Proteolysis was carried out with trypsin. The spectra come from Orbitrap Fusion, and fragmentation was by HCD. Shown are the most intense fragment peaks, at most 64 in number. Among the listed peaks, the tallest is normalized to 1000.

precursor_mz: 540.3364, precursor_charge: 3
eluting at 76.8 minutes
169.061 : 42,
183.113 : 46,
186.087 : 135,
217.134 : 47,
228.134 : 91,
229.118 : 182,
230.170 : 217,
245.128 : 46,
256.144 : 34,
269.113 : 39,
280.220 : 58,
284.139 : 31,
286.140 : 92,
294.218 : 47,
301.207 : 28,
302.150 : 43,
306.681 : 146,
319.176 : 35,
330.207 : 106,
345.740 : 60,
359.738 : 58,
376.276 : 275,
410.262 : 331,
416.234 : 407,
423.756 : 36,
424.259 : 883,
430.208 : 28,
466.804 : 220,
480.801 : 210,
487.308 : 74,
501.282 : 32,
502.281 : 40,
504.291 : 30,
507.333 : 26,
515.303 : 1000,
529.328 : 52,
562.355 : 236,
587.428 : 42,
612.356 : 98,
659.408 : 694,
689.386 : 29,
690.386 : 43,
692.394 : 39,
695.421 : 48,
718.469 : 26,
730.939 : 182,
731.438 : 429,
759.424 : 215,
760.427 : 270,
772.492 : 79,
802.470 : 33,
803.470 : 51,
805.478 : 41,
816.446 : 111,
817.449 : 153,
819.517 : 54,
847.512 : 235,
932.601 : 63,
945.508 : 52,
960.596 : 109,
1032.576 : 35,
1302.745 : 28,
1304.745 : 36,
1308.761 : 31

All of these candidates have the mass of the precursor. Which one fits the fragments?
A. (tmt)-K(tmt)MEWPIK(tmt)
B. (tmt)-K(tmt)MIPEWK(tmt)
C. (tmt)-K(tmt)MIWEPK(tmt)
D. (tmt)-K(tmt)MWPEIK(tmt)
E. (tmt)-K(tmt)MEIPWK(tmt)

E
Ion matches (b and y): 9 for A, 8 for B, 6 for C, 6 for D and 15 for E.

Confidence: 99%
Labelled peaks: 230.170 is cleaved tag | 294.218 is b1^2 | 330.207 is y3^2 | 359.738 is b2^2 | 376.276 is y1 | 424.259 is b3^2 | 480.801 is b4^2 | 529.328 is b5^2 | 562.355 is y2 | 587.428 is b1 | 659.408 is y3 | 718.469 is b2 | 772.492 is y4 | 819.517 is a3 | 847.512 is b3 | 932.601 is a4 | 960.596 is b4 | 1032.576 is y6